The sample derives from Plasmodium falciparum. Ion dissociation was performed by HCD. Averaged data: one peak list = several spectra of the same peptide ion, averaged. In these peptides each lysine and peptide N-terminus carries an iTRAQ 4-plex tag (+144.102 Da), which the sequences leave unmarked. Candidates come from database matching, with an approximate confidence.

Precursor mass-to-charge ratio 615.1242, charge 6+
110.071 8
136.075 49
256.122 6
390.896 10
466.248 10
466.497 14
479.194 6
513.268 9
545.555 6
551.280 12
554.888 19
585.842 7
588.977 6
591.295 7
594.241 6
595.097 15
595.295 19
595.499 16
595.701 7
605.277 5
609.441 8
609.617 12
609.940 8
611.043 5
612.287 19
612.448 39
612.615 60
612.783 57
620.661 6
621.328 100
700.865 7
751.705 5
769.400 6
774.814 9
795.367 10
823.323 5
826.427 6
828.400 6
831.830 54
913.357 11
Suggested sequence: NHDNDDNVHNNNNYPINHDDLHNNEKK [90%]
Formula: C144[13C]9H229N50[15N]3O54
Cleavages seen: 8 of 26
What each peak is:
Imm-H 110.071
Imm-Y 136.075
b3^2 256.122
y7^3 390.896
y10^3 513.268
y11^3 551.280
y7^2 585.842
y12^3 588.977
b9-H2O^2 594.241
parent-NH3^6 612.287
parent-NH3^6 13C 612.448
parent-NH3^6 13C2 612.615
parent-NH3^6 13C3 612.783
y13^3 621.328
y9^2 700.865
y16^3 751.705
y10^2 769.400
y11^2 826.427